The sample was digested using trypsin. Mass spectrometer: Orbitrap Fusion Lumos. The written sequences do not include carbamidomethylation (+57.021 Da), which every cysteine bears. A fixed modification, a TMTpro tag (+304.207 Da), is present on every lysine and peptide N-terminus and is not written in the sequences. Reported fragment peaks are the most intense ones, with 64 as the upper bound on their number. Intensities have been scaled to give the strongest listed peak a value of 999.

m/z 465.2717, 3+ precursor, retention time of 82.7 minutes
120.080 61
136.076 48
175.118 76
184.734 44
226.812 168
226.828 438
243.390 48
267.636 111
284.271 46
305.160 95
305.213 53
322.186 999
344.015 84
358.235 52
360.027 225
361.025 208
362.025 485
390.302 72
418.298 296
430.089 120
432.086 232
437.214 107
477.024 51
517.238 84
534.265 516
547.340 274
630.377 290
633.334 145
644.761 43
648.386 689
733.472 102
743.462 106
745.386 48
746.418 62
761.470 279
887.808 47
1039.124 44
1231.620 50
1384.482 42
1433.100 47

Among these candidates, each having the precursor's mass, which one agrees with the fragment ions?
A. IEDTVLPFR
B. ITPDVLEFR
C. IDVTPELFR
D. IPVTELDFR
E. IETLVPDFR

E, that is, IETLVPDFR. b and y ions that find a matching peak: 4 for A, 3 for B, 3 for C, 4 for D and 11 for E.

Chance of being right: 99%
Peak annotations: imm(F) (120.080) | y1 (175.118) | y4++ (267.636) | y2-NH3 (305.160) | tag ion (305.213) | y2 (322.186) | a1 (390.302) | b1 (418.298) | y3 (437.214) | y4-NH3 (517.238) | y4 (534.265) | b2 (547.340) | b3-H2O (630.377) | y5 (633.334) | b3 (648.386) | a4 (733.472) | b4-H2O (743.462) | y6 (746.418) | b4 (761.470)